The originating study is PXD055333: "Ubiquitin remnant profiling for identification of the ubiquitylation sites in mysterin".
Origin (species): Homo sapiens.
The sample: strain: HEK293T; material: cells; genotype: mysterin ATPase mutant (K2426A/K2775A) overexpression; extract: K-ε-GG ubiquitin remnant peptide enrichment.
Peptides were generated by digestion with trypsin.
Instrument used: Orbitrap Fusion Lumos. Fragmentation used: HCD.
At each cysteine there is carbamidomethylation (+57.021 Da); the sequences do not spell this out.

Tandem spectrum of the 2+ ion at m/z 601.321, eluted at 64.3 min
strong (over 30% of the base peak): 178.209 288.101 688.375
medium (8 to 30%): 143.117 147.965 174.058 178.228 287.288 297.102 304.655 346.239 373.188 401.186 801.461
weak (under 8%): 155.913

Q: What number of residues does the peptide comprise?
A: A total of 9 residues.

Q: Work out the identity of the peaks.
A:
688.375  y5
801.461  y6 +L
174.058  b1 +(ac)-M
288.101  b2 +N
401.186  b3 +L
373.188  a3

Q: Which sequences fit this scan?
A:
1. (ac)-MNLLPK(gg)SSR (0.99)

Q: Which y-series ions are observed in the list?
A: y5 and y6.

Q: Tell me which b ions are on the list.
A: b1, b2 and b3.

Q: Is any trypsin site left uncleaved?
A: Count: 0.

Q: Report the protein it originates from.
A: eEF1A lysine and N-terminal methyltransferase (METTL13, Q8N6R0), residues 1 to 9.